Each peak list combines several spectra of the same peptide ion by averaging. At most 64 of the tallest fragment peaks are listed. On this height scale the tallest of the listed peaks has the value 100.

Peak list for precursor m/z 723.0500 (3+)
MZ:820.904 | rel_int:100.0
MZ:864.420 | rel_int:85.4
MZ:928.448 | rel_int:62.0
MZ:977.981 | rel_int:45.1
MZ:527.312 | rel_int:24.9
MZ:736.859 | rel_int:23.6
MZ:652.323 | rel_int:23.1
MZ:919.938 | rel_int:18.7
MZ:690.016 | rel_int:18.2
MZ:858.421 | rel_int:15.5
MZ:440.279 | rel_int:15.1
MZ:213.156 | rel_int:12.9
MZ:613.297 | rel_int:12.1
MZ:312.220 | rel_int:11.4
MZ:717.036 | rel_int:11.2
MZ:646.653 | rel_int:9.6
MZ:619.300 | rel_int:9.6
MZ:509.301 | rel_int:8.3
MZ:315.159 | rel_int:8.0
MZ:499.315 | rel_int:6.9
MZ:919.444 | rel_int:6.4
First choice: VLVQSPAPSSSQKPNTEIER - 0.90
Matched intensity: 96%; Bonds covered: 7 of 19; Order taken from the database: P6-A7, P8-K13, P14-R20
Peak identities:
MZ:820.904 | rel_int:100.0 | ann:y15^2+
MZ:864.420 | rel_int:85.4 | ann:y16^2+
MZ:928.448 | rel_int:62.0 | ann:y17^2+
MZ:977.981 | rel_int:45.1 | ann:y18^2+
MZ:527.312 | rel_int:24.9 | ann:b5
MZ:736.859 | rel_int:23.6 | ann:y13^2+
MZ:652.323 | rel_int:23.1 | ann:y18^3+
MZ:919.938 | rel_int:18.7 | ann:y17-17^2+
MZ:690.016 | rel_int:18.2 | ann:y19^3+
MZ:858.421 | rel_int:15.5 | ann:y7
MZ:440.279 | rel_int:15.1 | ann:b4
MZ:213.156 | rel_int:12.9 | ann:b2
MZ:613.297 | rel_int:12.1 | ann:?
MZ:312.220 | rel_int:11.4 | ann:b3
MZ:717.036 | rel_int:11.2 | ann:parent-18^3+
MZ:646.653 | rel_int:9.6 | ann:?
MZ:619.300 | rel_int:9.6 | ann:y17^3+
MZ:509.301 | rel_int:8.3 | ann:b5-18
MZ:315.159 | rel_int:8.0 | ann:y5-18^2+
MZ:499.315 | rel_int:6.9 | ann:a5
MZ:919.444 | rel_int:6.4 | ann:y17-18^2+

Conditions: Taxonomy: Zea mays. The fragmentation method was CID.